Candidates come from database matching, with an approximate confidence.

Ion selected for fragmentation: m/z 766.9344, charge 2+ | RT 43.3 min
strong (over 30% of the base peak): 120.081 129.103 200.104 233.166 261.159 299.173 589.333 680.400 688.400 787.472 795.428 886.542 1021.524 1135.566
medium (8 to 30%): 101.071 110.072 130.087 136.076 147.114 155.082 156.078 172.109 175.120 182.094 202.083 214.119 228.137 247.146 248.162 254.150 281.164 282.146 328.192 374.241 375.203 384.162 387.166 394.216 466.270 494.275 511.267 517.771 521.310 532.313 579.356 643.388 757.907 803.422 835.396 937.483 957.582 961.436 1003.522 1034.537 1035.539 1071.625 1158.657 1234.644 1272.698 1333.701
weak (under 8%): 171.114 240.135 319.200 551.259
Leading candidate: FLNSNAVVVGTGNIK (fairly high, 90%)
Calculated mass: 1531.8358 Da; Share of listed intensity explained: 36%; Peptide ends: one end was not made by the enzyme; Residues whose order the peaks leave open: F1-L2, T11-G12, N13-I14
Labelled peaks: 147.114 [y1], 374.241 [y3], 532.313 [y5], 589.333 [y6], 688.400 [y7], 787.472 [y8], 886.542 [y9], 957.582 [y10], 1071.625 [y11], 1158.657 [y12], 1272.698 [y13], 261.159 [b2], 375.203 [b3], 129.103 [y1-H2O], 130.087 [y1-NH3], 233.166 [a2], 387.166 [int NSNA], 120.081 [imm. F]

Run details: Organism of origin: Saccharomyces cerevisiae. Sample details: material: mitochondria; genotype: fmp40 deletion; method: Orbitrap Exploris 480, DDA positive mode. The proteins underwent trypsin digestion. Fragmented using HCD.